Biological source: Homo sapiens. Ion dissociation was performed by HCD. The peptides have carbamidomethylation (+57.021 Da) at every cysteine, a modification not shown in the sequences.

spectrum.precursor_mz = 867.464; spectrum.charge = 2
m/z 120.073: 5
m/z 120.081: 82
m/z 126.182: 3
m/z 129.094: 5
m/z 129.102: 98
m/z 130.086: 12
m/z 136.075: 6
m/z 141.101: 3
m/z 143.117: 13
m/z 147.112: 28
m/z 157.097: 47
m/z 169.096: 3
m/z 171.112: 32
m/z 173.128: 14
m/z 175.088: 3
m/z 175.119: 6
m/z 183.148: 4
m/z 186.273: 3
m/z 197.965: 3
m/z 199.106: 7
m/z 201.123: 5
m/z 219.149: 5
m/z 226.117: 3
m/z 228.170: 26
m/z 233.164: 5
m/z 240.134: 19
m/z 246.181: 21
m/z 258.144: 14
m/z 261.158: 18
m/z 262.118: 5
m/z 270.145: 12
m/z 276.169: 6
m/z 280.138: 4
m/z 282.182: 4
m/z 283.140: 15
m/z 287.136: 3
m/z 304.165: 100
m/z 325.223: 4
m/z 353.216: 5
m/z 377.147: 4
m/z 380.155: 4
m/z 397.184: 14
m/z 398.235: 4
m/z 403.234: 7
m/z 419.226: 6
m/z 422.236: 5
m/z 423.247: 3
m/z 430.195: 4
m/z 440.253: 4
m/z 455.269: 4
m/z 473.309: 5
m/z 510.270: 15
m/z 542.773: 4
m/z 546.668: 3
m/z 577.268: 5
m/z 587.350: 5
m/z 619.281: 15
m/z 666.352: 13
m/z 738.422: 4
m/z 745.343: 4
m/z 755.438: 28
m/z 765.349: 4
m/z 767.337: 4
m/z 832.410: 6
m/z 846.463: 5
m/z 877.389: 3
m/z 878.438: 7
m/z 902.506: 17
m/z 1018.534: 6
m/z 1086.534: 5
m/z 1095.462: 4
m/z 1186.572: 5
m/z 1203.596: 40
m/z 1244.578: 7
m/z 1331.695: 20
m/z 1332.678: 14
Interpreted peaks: {"immonium F": 120.081, "a1": 129.102, "y1-NH3": 130.086, "internal PA-CO": 141.101, "y1": 147.112, "b1": 157.097, "internal PA": 169.096, "y2-H2O": 228.170, "y2": 246.181, "a2": 276.169, "internal PAN": 283.140, "b2": 304.165, "internal PANN": 397.184, "b3": 403.234, "internal KGED": 430.195, "y4": 473.309, "internal PANNI": 510.270, "y5": 587.350, "y12++": 666.352, "y7-NH3": 738.422, "y7": 755.438, "b7": 832.410, "y8": 902.506, "y11-NH3": 1186.572, "y11": 1203.596, "b11-NH3": 1244.578, "y12": 1331.695}
Peptide: (+43.01)-LFVKGEDFPANNIVK
Match probability: 0.99
Modified residues: carbamylation on the N-terminus
Monoisotopic mass: 1732.9148 Da
Backbone bonds with an ion: 10 of 14
Protein: Translocon-associated protein subunit alpha (SSR1, P43307)
Species: Homo sapiens
Order taken from the database: G5-D7, P9-A10, N12-I13